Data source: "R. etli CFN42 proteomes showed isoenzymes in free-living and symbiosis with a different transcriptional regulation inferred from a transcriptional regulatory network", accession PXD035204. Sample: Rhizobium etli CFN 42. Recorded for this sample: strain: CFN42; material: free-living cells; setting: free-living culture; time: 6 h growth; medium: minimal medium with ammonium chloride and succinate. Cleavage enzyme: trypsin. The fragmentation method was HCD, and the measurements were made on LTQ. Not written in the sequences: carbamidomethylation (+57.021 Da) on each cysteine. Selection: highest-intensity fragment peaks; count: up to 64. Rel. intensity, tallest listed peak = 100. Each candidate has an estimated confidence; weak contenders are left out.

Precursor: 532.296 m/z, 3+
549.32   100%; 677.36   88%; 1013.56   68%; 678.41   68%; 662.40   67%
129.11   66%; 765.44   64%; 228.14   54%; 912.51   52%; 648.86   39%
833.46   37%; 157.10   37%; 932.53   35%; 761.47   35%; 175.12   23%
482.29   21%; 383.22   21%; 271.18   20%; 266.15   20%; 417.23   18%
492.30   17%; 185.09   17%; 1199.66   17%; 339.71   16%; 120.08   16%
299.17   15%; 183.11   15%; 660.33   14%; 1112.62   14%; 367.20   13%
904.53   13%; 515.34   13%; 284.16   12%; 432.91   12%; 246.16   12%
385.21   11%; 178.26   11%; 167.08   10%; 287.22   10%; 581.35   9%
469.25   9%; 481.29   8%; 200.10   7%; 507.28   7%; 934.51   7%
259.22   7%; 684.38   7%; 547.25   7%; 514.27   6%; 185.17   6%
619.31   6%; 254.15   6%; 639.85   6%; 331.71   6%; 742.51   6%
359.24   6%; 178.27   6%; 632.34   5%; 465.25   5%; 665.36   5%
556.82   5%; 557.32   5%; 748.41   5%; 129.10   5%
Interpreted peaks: 1013.56 y9 | 678.41 y6 | 765.44 y7 | 228.14 b3 | 912.51 y8 | 648.86 y12++ | 157.10 b2 | 175.12 y1 | 482.29 y4 | 383.22 y3 | 271.18 a4 | 266.15 internal-PSV-H2O | 185.09 internal-PS | 1199.66 y11 | 339.71 y6++ | 120.08 F immonium | 299.17 b4 | 1112.62 y10 | 284.16 internal-PSV | 246.16 y2 | 385.21 internal-PSVT | 167.08 internal-PS-H2O | 581.35 y5 | 200.10 internal-GAA | 507.28 y9++ | 684.38 y13++ | 619.31 internal-PSVTFS | 639.85 y12-H2O++ | 465.25 b6-H2O | 665.36 b8-H2O | 556.82 y10++ | 557.32 y10++ 13C | 748.41 y15++ | 129.10 a2
Best candidate: VGAAPSVTFSPVVHAR
Confidence in the match: 99%
Formula: C72H115N21O20
Explained intensity: 52%
Bonds covered: 15 of 15
Protein: DNA ligase (ligA, Q2K6D3)
Location: 74-89
Taxon: Rhizobium etli
Order taken from the database: none